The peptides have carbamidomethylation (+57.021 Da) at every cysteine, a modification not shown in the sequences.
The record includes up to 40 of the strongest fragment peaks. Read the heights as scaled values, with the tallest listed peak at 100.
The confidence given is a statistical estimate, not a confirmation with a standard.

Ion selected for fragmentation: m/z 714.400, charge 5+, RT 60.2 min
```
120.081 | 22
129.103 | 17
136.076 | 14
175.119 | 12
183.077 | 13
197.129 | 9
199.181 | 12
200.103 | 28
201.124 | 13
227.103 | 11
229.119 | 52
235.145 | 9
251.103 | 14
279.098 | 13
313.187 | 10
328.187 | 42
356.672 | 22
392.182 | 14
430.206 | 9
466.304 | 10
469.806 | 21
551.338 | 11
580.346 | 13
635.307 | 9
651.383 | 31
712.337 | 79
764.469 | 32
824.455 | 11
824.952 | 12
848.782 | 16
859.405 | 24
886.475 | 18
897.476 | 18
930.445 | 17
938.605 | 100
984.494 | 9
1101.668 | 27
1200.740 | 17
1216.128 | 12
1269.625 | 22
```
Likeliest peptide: LAINPAALLPTAASQISEVKPVLPELAFPSSEHR via the M+1 peak (fairly confident, 90%)
PTMs: none
Elemental formula: C162H264N42O48
Monoisotopic mass: 3565.9508 Da
Bonds covered: 9 of 33
Stretches of unproven order: L1-A6, P10-L23, P24-L26, P29-H33
Peak labels:
mz,ion
712.337,y6
764.469,b8
651.383,b7
859.405,y7
356.672,y6²⁺
120.081,imm F
1269.625,y11
897.476,y25³⁺
930.445,y8
580.346,b6
175.119,y1
466.304,int(PAALL)
430.206,y7²⁺

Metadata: The sample originates from Homo sapiens. Precursor fragmentation: HCD.